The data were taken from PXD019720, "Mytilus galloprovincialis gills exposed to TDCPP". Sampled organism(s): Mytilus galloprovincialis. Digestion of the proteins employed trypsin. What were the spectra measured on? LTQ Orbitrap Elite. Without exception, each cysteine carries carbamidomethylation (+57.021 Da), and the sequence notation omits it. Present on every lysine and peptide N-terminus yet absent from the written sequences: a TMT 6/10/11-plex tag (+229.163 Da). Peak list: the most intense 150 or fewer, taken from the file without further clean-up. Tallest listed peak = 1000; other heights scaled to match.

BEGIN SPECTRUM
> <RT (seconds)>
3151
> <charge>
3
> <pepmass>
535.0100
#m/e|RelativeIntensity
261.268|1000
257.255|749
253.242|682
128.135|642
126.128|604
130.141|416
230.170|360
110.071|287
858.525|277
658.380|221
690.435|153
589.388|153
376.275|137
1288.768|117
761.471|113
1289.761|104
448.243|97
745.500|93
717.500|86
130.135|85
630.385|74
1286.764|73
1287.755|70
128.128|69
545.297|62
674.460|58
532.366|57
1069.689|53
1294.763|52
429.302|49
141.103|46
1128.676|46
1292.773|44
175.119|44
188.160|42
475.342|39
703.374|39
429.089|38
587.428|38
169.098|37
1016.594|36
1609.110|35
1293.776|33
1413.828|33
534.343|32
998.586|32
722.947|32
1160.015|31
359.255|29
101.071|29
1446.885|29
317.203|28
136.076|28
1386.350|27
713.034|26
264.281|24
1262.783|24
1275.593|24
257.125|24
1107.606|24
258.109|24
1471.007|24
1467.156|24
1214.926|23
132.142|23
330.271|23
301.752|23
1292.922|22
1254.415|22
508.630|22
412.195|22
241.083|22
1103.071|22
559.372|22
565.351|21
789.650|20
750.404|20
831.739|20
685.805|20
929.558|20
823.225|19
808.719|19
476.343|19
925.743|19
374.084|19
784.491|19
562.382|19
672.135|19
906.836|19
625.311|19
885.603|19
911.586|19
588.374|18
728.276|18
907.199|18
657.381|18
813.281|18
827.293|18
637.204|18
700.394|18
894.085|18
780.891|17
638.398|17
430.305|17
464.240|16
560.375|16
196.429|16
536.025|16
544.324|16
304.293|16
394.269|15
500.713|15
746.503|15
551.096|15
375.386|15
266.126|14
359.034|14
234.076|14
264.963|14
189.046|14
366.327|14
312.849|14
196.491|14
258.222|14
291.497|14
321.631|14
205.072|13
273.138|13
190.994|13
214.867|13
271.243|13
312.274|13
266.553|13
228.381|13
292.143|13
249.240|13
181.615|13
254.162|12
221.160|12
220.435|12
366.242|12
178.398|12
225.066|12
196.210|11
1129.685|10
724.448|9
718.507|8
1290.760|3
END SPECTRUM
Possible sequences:
* KSAPATGGVK [confident]
Molecular formula: C63[13C]12H130N15[15N]3O19 | Intensity explained: 38% | Bond coverage: 9 of 9 | Order not fixed by the main ion series: none
Fragment matches: 126.128 is reporter ion, 128.128 is reporter ion, 128.135 is reporter ion, 130.135 is reporter ion, 130.141 is reporter ion, 230.170 is whole tag, 376.275 is y1+, 475.342 is y2+, 476.343 is y2+ iso1, 532.366 is y3+, 587.428 is b1+, 589.388 is y4+, 674.460 is b2+, 690.435 is y5+, 717.500 is a3+, 718.507 is a3+ iso1, 745.500 is b3+, 746.503 is b3+ iso1, 761.471 is y6+, 858.525 is y7+, 929.558 is y8+, 998.586 is y9-H2O+, 1016.594 is y9+, 1128.676 is b8+, 1129.685 is b8+ iso1